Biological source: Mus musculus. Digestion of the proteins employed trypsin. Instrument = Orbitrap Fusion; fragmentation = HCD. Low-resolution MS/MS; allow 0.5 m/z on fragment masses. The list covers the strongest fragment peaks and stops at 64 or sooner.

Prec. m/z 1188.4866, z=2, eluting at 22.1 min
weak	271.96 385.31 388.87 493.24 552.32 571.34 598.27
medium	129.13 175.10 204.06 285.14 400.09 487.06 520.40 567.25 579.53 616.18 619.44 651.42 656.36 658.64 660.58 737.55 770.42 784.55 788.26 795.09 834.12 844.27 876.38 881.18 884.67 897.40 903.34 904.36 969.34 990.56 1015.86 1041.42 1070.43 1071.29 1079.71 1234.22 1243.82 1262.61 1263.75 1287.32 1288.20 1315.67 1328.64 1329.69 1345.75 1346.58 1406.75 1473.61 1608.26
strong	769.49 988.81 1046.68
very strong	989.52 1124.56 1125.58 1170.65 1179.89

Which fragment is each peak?
y(1)+ 175.10, b(2)+ 285.14, b(3)+ 400.09, b(4)+ 487.06, b(10)++ 567.25, b(5)-H2O+ 598.27, b(5)+ 616.18, y(11)++ 737.55, y(5)+ 769.49, y(5)+ 13C 770.42, b(7)+ 788.26, y(12)++ 795.09, y(14)++ 881.18, b(8)+ 903.34, b(8)+ 13C 904.36, y(16)++ 988.81, y(17)++ 1046.68, p-H2O++ 1179.89, b(11)+ 1262.61, b(11)+ 13C 1263.75, y(11)+ 1473.61

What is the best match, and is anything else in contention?
FHDSEGDDTEETEDYRQFR
Probability correct: 0.99

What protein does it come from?
Bcl-2-associated transcription factor 1 (Bclaf1, Q8K019), residues 392 to 410.

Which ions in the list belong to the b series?
b2, b3, b4, b5, b7, b8, b10 and b11.